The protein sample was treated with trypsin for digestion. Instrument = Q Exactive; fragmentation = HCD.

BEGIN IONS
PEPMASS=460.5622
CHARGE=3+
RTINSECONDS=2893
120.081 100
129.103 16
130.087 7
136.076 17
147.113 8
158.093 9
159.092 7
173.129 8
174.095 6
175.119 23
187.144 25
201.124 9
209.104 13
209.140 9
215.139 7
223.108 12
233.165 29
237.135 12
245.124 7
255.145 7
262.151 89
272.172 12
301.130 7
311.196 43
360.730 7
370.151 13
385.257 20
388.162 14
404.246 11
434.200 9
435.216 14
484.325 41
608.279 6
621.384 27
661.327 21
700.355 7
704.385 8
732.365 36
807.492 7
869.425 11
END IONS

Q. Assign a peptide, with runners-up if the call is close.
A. {"LFSYHANIGDSR": "almost certain, 99%"}

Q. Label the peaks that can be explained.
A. 120.081 -> F immonium | 136.076 -> Y immonium | 158.093 -> y1-NH3 | 175.119 -> y1 | 209.104 -> int(HA) | 233.165 -> a2 | 245.124 -> y2-NH3 | 262.151 -> y2 | 301.130 -> int(YH) | 370.151 -> int(SYH-H2O) | 388.162 -> int(SYH) | 434.200 -> y4 | 435.216 -> y8^2 | 661.327 -> y6 | 732.365 -> y7 | 869.425 -> y8

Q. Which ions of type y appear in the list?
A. y1, y2, y4, y6, y7 and y8.

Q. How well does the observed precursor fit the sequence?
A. Calculation gives m/z 460.5616, hence an error of +1.3 ppm.